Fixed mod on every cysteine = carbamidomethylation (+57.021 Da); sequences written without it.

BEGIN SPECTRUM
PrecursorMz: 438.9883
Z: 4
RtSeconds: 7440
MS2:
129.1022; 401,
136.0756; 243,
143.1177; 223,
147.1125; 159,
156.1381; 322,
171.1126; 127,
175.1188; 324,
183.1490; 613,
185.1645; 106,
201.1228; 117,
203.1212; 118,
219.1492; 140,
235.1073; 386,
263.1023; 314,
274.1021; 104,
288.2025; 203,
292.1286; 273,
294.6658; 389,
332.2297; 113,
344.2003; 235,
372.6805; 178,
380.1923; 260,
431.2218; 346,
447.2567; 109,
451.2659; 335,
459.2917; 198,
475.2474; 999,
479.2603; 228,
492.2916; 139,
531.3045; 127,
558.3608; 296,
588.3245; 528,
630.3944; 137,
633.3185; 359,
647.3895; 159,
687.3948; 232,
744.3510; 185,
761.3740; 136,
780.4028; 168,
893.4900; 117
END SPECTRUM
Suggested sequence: LEHVPFGLVQGEDGKK
Assignment confidence: 0.99
Formula: C79H125N21O24; Calculated mass: 1751.9206 Da; Mass error: +2.0 ppm; Matched intensity: 27%; Measured neutral mass: 1751.924 Da
Matched peaks:
| m/z | ion |
|---|---|
| 129.1022 | y1-H2O |
| 147.1125 | y1 |
| 332.2297 | y3 |
| 372.6805 | y7-NH3++ |
| 380.1923 | b3 |
| 447.2567 | y4 |
| 451.2659 | a4 |
| 479.2603 | b4 |
| 633.3185 | y6 |
| 744.3510 | y7-NH3 |
| 761.3740 | y7 |
| 780.4028 | b7 |
| 893.4900 | b8 |

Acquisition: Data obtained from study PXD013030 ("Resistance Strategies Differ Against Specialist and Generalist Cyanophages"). Sample conditions: organism: Synechococcus; treatment: cyanophage infection. Protein digestion was performed with trypsin. Fragmentation was carried out by HCD, with Q Exactive as the instrument.